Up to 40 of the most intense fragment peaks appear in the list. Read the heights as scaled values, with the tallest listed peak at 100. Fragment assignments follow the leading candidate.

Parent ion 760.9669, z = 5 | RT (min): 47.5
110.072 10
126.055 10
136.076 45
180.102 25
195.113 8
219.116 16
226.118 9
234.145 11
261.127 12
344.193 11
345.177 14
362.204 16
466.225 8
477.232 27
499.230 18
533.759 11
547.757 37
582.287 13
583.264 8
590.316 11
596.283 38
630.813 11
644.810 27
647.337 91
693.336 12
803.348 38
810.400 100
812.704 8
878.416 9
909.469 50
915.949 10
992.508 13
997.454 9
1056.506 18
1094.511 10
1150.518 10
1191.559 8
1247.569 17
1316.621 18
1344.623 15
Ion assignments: y2 = 234.15 | y3 = 362.20 | y4 = 477.23 | y5 = 590.32 | y6 = 647.34 | y7 = 810.40 | y8 = 909.47 | y9 = 1056.51 | b7 = 803.35 | b9 = 997.45 | b9²⁺ = 499.23 | b10 = 1094.51 | b10²⁺ = 547.76 | b11 = 1191.56 | b11²⁺ = 596.28 | b12²⁺ = 644.81 | b13²⁺ = 693.34 | b23³⁺ = 812.70 | b25²⁺ = 1316.62 | y3-H2O = 344.19 | y3-NH3 = 345.18 | y9-CH4SO = 992.51 | internal PP = 195.11 | internal PQ = 226.12 | internal LM[Oxidation] = 261.13 | internal PQYGH = 583.26 | H immonium = 110.07 | Y immonium = 136.08
Matches:
- YGPQYGHPPPPPPPPEYGPHADSPVLM[Oxidation]VYGLDQSK - 0.90
Modifications: oxidation on M27; Molecular formula: C176H250N42O51S; Theoretical neutral mass: 3799.7981 Da; Matched intensity: 81%; Backbone bonds with an ion: 16 of 34; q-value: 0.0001; Protein's organism: Homo sapiens; Residues the ladder does not order: Y1-H7, P14-S23, P24-V25, S34-K35

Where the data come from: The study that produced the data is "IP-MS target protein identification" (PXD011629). The sample: material: SDS-PAGE gel band of immunoprecipitate; treatment: immunoprecipitation with monoclonal antibody; extract: antibody pull-down, in-gel digest. Proteins were cut into peptides with trypsin. Precursors were fragmented using HCD.